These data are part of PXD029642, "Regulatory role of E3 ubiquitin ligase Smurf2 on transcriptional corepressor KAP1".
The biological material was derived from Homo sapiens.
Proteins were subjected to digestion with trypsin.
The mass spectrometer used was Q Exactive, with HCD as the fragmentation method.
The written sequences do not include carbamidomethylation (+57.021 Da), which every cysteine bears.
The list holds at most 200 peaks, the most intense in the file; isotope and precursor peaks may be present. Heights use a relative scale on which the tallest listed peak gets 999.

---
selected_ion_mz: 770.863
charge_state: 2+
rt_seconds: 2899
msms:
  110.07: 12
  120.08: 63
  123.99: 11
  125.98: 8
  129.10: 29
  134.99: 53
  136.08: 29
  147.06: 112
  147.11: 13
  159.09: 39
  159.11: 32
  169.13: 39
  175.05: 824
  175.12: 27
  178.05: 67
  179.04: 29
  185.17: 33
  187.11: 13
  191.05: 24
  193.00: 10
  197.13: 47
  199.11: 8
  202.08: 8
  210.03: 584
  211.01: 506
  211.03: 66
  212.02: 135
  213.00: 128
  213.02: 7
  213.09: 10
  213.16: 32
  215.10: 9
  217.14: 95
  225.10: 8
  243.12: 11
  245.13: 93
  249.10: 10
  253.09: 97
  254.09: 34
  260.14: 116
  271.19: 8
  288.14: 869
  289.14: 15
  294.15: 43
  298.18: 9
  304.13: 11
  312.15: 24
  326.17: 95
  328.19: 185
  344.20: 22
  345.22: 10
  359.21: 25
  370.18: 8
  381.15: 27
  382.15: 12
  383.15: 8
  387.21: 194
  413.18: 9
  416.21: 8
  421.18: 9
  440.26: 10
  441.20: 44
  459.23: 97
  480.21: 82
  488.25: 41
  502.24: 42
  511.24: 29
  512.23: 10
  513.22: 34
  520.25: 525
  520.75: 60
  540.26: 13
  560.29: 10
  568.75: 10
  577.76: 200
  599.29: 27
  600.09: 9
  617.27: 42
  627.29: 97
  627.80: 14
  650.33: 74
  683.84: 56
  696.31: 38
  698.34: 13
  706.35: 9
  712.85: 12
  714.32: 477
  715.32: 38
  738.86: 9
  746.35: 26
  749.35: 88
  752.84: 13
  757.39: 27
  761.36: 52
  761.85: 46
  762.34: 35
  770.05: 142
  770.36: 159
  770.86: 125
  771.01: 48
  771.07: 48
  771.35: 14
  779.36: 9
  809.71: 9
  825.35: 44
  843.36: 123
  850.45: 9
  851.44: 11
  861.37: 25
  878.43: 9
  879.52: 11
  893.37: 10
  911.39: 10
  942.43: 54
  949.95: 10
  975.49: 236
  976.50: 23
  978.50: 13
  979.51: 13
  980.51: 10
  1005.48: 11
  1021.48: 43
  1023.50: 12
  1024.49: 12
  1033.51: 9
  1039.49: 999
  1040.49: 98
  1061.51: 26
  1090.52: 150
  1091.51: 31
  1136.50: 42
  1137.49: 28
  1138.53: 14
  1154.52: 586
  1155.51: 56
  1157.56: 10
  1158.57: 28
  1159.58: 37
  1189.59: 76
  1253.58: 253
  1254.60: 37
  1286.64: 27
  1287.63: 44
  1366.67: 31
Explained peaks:
  147.11 y1 +K
  294.15 y2 +M[+15.9949]
  480.21 y4 +GE
  617.27 y5 +H
  714.32 y6 +P
  843.36 y7 +E
  942.43 y8 +V
  1039.49 y9 +P
  520.25 y9(2+)
  1154.52 y10 +D
  577.76 y10(2+)
  1253.58 y11 +V
  627.29 y11(2+)
  1366.67 y12 +I
  683.84 y12(2+)
  175.05 b1 +[+43.0058]-M
  288.14 b2 +I
  387.21 b3 +V
  502.24 b4 +D
  599.29 b5 +P
  1061.51 b9
  129.10 y1-18
  416.21 y4-64
  650.33 y6-64
  696.31 y6-18
  779.36 y7-64
  825.35 y7-18
  413.18 y7-18(2+)
  878.43 y8-64
  975.49 y9-64
  1021.48 y9-18
  488.25 y9-64(2+)
  511.24 y9-18(2+)
  1090.52 y10-64
  1136.50 y10-18
  1137.49 y10-17
  568.75 y10-18(2+)
  1189.59 y11-64
  147.06 a1
  260.14 a2
  359.21 a3
  1033.51 a9
  738.86 parent-64(2+)
  761.85 parent-18(2+)
  770.86 parent(2+)
  169.13 int(PV-28)
  185.17 int(IV-28)
  187.11 int(VD-28)
  197.13 int(PV)
  213.09 int(DP)
  213.16 int(IV)
  215.10 int(VD)
  312.15 int(VDP)
  326.17 int(PVE)
  328.19 int(IVD)
  421.18 int(EPHG)
  441.20 int(DPVE)
  560.29 int(PVEPH)
  110.07 imm(H)
  289.14 b2 13C
  520.75 y9(2+) 13C
  627.80 y11(2+) 13C
  715.32 y6 13C
  976.50 y9-64 13C
  1040.49 y9 13C
  1155.51 y10 13C
  1254.60 y11 13C
Best match: [+43.0058]-MIVDPVEPHGEM[+15.9949]K - 90%
Modified residues: carbamylation on the N-terminus and oxidation on M12
Chemical formula: C65H105N17O22S2
Intensity explained: 69%
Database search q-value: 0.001
Source protein: Transcription intermediary factor 1-beta (TRIM28, Q13263)
Protein's organism: Homo sapiens